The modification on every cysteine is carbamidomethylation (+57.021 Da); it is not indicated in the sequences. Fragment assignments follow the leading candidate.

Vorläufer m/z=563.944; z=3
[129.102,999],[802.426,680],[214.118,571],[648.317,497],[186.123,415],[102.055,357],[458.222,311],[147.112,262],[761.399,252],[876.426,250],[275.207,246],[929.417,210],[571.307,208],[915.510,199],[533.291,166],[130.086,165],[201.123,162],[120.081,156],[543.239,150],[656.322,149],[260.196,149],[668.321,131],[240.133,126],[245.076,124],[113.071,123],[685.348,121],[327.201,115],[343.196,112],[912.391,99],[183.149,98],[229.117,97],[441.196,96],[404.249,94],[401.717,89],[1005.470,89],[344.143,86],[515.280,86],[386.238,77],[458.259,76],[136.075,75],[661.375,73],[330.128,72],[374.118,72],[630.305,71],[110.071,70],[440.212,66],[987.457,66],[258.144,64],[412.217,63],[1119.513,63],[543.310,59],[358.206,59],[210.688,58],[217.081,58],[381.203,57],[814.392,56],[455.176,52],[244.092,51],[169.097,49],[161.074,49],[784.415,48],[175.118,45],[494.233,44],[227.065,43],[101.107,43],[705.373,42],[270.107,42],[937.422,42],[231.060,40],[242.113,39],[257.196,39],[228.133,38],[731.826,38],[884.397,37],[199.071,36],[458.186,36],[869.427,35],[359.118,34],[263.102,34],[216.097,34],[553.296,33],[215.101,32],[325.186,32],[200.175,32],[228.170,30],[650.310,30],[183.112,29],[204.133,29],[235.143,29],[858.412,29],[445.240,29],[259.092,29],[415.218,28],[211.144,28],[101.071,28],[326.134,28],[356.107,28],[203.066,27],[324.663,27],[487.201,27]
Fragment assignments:
101.107,a1
102.055,immonium E
129.102,y1-H2O
130.086,y1-NH3
147.112,y1
200.175,a2
211.144,b2-NH3
228.170,b2
257.196,y2-H2O
258.144,y4-H2O++
275.207,y2
324.663,y5++
325.186,b3-H2O
330.128,internal VDD
343.196,b3
344.143,internal DDL
356.107,internal DEE-H2O
359.118,internal NED
374.118,internal DEE
381.203,y6++
386.238,y3-H2O
404.249,y3
440.212,b4-H2O
441.196,b4-NH3
458.186,internal DDLN
458.222,b4
487.201,internal LDEE
494.233,y8-H2O++
515.280,y4-H2O
533.291,y4
543.310,a5
553.296,b5-H2O
571.307,b5
630.305,y5-H2O
648.317,y5
668.321,b6-NH3
685.348,b6
731.826,y12++
761.399,y6
814.392,b7
858.412,y7-H2O
876.426,y7
912.391,b8-NH3
929.417,b8
987.457,y8-H2O
1005.470,y8
1119.513,y9
Proposed peptide: KVDDLNEDLDEEKK
Reliability: very strong, 99%
Mods: none
Chemical formula: C70H116N18O30
Calculated monoisotopic mass: 1688.8105 Da
Bond coverage: 12 of 13
Probable co-eluting peptide: NVIPSKDDIK (2+, m/z 564.82): b2 214.118, y2 260.196, b3 327.201, y6 705.373, y7 802.426, b8 869.427, y8 915.510

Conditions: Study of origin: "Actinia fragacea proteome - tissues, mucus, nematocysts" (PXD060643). Taxonomy: Actinia fragacea. The sample: extract: SDT buffer protein extract, trypsin digest. Proteins were digested with trypsin. Recorded on Q Exactive HF.